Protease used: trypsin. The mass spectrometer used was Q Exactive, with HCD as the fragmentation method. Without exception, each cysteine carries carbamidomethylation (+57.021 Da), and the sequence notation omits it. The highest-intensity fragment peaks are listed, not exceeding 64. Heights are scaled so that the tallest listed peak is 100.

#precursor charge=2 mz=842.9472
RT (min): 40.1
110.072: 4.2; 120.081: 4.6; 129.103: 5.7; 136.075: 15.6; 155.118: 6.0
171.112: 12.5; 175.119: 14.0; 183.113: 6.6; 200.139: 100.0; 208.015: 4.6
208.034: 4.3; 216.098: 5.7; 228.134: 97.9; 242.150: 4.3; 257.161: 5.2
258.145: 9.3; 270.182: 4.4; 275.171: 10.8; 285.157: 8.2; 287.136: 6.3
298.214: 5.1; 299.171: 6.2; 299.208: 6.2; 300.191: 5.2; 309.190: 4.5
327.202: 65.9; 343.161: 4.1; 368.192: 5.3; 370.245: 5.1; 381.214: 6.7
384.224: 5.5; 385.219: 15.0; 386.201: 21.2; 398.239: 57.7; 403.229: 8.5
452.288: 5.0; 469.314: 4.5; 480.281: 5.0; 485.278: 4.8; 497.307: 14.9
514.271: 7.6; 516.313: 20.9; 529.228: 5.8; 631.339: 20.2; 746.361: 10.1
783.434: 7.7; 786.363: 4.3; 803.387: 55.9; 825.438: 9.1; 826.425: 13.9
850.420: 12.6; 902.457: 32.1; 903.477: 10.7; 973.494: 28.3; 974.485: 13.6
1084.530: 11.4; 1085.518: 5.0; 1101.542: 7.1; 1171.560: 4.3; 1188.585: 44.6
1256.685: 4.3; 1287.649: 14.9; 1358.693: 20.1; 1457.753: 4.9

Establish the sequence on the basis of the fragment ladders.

From precursor m/z 842.9472 and charge 2+, the neutral mass comes to 1683.880 Da.

The y ions, taken from the C-terminus, build up from water plus a proton (19.018):
y2 275.171: +256.153 = possibly K + Q (order not shown)
y3 403.229: +128.058 = Q
y4 516.313: +113.084 = L/I
y5 631.339: +115.026 = D
y6 746.361: +115.022 = D
y7 803.387: +57.026 = G
y8 902.457: +99.070 = V
y9 973.494: +71.037 = A
y10 1101.542: +128.048 = Q
y11 1188.585: +87.043 = S
y12 1287.649: +99.064 = V
y13 1358.693: +71.044 = A
y14 1457.753: +99.060 = V
Between the last y ion and the whole peptide (MH+): 227.13 = possibly A + R, or L/I + N, or Q + V (order not shown)

b series, N-terminal residue first, counted from a proton (1.007):
b2 228.134: +227.127 = possibly A + R, or L/I + N, or Q + V (order not shown)
b3 327.202: +99.068 = V
b4 398.239: +71.037 = A
b5 497.307: +99.068 = V
b(n) 783.434: +286.127 = an unread stretch

Together the steps give [227.127]VAVSQAVGDDLQ[256.153], with each open stretch written as its mass. Read L as L or I.

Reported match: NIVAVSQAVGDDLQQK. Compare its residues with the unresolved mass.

- NI: calculated 227.127, observed 227.127
- QK: calculated 256.154, observed 256.153
The peptide's calculated mass is 1683.879 Da.

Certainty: almost certain
Peak labels: y1-H2O (129.10); int VA (171.11); a2 (200.14); int SQ (216.10); b2 (228.13); int LQ (242.15); y2-H2O (257.16); y2-NH3 (258.15); int VAV (270.18); y2 (275.17); int SQA (287.14); int QAV (299.17); a3 (299.21); b3-H2O (309.19); b3 (327.20); int AVGD (343.16); a4 (370.25); b4-NH3 (381.21); y3-H2O (385.22); y3-NH3 (386.20); b4 (398.24); y3 (403.23); a5 (469.31); b5-NH3 (480.28); b5 (497.31); y4 (516.31); y5 (631.34); y6 (746.36); b8 (783.43); y7-NH3 (786.36); y7 (803.39); y8 (902.46); y9 (973.49); y10-NH3 (1084.53); y10 (1101.54); y11-NH3 (1171.56); y11 (1188.59); y12 (1287.65); y13 (1358.69); y14 (1457.75)